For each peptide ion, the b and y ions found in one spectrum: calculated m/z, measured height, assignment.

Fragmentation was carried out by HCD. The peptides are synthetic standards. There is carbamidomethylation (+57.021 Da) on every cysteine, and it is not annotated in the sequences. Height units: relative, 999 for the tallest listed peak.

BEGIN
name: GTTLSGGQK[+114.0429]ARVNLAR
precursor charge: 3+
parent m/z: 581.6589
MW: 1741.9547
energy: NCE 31
              Ion m/z    relative abundance                   Ion
-----------------------------------------------------------------
              159.076                    20                    b2
              175.119                    20                    y1
              260.124                    20                    b3
              585.347                    10                y9(2+)
              613.857                    60               y10(2+)
              642.368                   380               y11(2+)
              685.884                   999               y12(2+)
              742.426                   260               y13(2+)
              792.950                   160               y14(2+)
END

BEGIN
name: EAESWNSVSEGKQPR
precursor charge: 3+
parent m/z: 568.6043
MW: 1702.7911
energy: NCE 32
              Ion m/z    relative abundance                   Ion
-----------------------------------------------------------------
              175.119                    30                    y1
              201.087                   170                    b2
              272.172                   230                    y2
              293.177                    60                y5(2+)
              330.130                    30                    b3
              357.698                    20                y6(2+)
              400.230                   170                    y3
              401.214                   250                y7(2+)
              450.749                   160                y8(2+)
              494.265                   450                y9(2+)
              528.325                    40                    y4
              551.286                   999               y10(2+)
              585.347                   260                    y5
              644.326                   410               y11(2+)
              687.842                   519               y12(2+)
              714.389                   130                    y6
              752.363                   200               y13(2+)
              787.882                    40               y14(2+)
              801.421                   649                    y7
              900.490                   130                    y8
              987.522                   150                    y9
             1101.565                   110                   y10
END

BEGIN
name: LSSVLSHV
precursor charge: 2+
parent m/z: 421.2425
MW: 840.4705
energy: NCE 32
              Ion m/z    relative abundance                   Ion
-----------------------------------------------------------------
              118.086                    20                    y1
              201.123                   340                    b2
              228.134                    10                y4(2+)
              255.145                   999                    y2
              288.155                    20                    b3
              342.177                   719                    y3
              387.224                    50                    b4
              455.261                   559                    y4
              554.330                   160                    y5
              641.362                   440                    y6
              728.394                   470                    y7
END

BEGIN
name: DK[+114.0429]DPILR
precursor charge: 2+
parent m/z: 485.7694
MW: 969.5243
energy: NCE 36
              Ion m/z    relative abundance                   Ion
-----------------------------------------------------------------
              175.119                   170                    y1
              249.674                    20                y4(2+)
              288.203                    60                    y2
              358.172                    30                    b2
              401.287                    20                    y3
              473.199                    30                    b3
              498.340                   999                    y4
              613.367                   250                    y5
END

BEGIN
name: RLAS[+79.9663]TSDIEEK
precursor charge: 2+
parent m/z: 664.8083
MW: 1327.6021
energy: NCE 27
              Ion m/z    relative abundance                   Ion
-----------------------------------------------------------------
              147.113                   579                    y1
              270.192                   130                    b2
              276.155                   999                    y2
              341.230                   150                    b3
              405.198                   260                    y3
              462.713                    40                b8(2+)
              518.282                   699                    y4
              633.309                   180                    y5
              720.341                    90                    y6
              811.335                   519                    b7
              821.389                   270                    y7
              924.419                   300                    b8
              988.387                   100                    y8
             1053.461                   629                    b9
             1182.504                   360                   b10
END

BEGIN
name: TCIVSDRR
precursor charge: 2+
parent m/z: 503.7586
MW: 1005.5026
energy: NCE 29
              Ion m/z    relative abundance                   Ion
-----------------------------------------------------------------
              175.119                   410                    y1
              262.086                   769                    b2
              316.677                    40                y5(2+)
              331.220                   999                    y2
              373.219                   140                y6(2+)
              375.170                   480                    b3
              446.247                    40                    y3
              453.235                   210                y7(2+)
              474.238                   220                    b4
              533.279                   120                    y4
              632.347                   120                    y5
              676.297                   180                    b6
              745.432                    90                    y6
              832.398                    60                    b7
END

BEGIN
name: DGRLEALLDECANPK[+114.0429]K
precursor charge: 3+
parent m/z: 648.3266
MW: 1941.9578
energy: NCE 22
              Ion m/z    relative abundance                   Ion
-----------------------------------------------------------------
              147.113                   220                    y1
              243.655                    10                y3(2+)
              300.677                    10                y4(2+)
              321.664                    20                b6(2+)
              336.195                    20                y5(2+)
              378.206                   170                b7(2+)
              389.251                    40                    y2
              416.211                   210                y6(2+)
              434.748                   210                b8(2+)
              442.241                    10                    b4
              480.732                   200                y7(2+)
              486.303                   889                    y3
              492.261                   360                b9(2+)
              538.245                   250                y8(2+)
              556.783                   340               b10(2+)
              571.283                   110                    b5
              594.788                   190                y9(2+)
              600.346                   599                    y4
              636.798                   190               b11(2+)
              642.321                   899                    b6
              651.330                    30               y10(2+)
              671.383                   659                    y5
              672.317                    60               b12(2+)
              686.848                    20               y11(2+)
              729.338                   210               b13(2+)
              755.405                   999                    b7
              777.865                    10               b14(2+)
              831.414                   490                    y6
              868.489                   579                    b8
              898.933                   220               b15(2+)
              960.457                   200                    y7
              983.516                   400                    b9
             1075.484                   380                    y8
             1112.558                   300                   b10
             1188.568                    60                    y9
             1272.589                    30                   b11
             1343.626                    30                   b12
             1457.669                    40                   b13
END

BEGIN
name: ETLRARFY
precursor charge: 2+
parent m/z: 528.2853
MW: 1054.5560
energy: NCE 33
              Ion m/z    relative abundance                   Ion
-----------------------------------------------------------------
              182.081                   759                    y1
              231.098                   200                    b2
              329.150                   330                    y2
              356.698                    40                y5(2+)
              364.214                   789                b6(2+)
              413.240                   120                y6(2+)
              437.748                   689                b7(2+)
              463.764                   999                y7(2+)
              485.251                   190                    y3
              500.283                    90                    b4
              556.288                   739                    y4
              571.320                    50                    b5
              926.521                    30                    y7
END

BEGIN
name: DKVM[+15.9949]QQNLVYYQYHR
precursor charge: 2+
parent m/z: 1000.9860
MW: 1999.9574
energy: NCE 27
              Ion m/z    relative abundance                   Ion
-----------------------------------------------------------------
              175.119                   416                    y1
              244.129                   166                    b2
              312.178                   333                    y2
              343.198                   250                    b3
              475.241                   333                    y3
              490.233                    83                    b4
              603.300                   333                    y4
              618.292                    83                    b5
              746.350                    83                    b6
              766.363                   583                    y5
              829.891                   250               y12(2+)
              879.425                   250               y13(2+)
              929.426                   999                    y6
              943.473                   333               y14(2+)
              973.477                   166                    b8
             1028.495                   500                    y7
             1072.546                   166                    b9
             1141.579                   166                    y8
             1255.622                   333                    y9
             1383.680                   166                   y10
             1511.739                    83                   y11
END

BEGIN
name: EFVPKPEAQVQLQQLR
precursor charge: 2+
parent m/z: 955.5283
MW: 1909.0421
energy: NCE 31
              Ion m/z    relative abundance                   Ion
-----------------------------------------------------------------
              175.119                    40                    y1
              277.118                   330                    b2
              288.203                    20                    y2
              376.187                    40                    b3
              416.262                    40                    y3
              544.320                    60                    y4
              655.365                   500               y11(2+)
              657.404                    70                    y5
              719.412                   110               y12(2+)
              767.939                   879               y13(2+)
              785.463                   120                    y6
              817.473                   130               y14(2+)
              884.531                   110                    y7
              891.007                    20               y15(2+)
             1012.590                   100                    y8
             1083.627                   160                    y9
             1212.670                    50                   y10
             1309.722                   999                   y11
             1437.817                    50                   y12
             1534.870                   230                   y13
END

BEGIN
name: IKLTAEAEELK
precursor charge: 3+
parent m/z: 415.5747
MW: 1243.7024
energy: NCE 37
              Ion m/z    relative abundance                   Ion
-----------------------------------------------------------------
              147.113                   909                    y1
              242.186                   460                    b2
              260.197                   999                    y2
              355.270                   110                    b3
              389.239                   270                    y3
              456.318                    60                    b4
              518.282                   380                    y4
              527.355                   100                    b5
              589.319                   539                    y5
              656.398                    40                    b6
              718.362                   130                    y6
              789.399                    60                    y7
              890.447                   100                    y8
             1003.531                    30                    y9
END

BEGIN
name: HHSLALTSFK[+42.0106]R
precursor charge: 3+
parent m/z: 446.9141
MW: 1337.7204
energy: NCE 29
              Ion m/z    relative abundance                   Ion
-----------------------------------------------------------------
              175.119                   100                    y1
              238.124                    80                b4(2+)
              246.650                    50                y3(2+)
              273.643                   120                b5(2+)
              275.125                   300                    b2
              290.166                    40                y4(2+)
              330.185                    60                b6(2+)
              340.690                    40                y5(2+)
              345.224                   270                    y2
              380.709                    90                b7(2+)
              475.241                   170                    b4
              492.293                   549                    y3
              546.278                   959                    b5
              579.325                   999                    y4
              659.362                   280                    b6
              680.373                   769                    y5
              793.457                    90                    y6
              864.494                    10                    y7
END

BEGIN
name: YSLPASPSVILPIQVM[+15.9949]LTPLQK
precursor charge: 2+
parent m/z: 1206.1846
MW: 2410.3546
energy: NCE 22
              Ion m/z    relative abundance                   Ion
-----------------------------------------------------------------
              485.308                   230                    y4
              619.309                   230                    b6
              897.034                   154               y16(2+)
              902.462                   154                    b9
             1015.546                   230                   b10
             1024.595                   999               y19(2+)
             1081.137                   154               y20(2+)
             1128.630                   230                   b11
             1283.739                   538                   y11
             1396.823                   230                   y12
             1509.907                   154                   y13
             1793.061                   230                   y16
END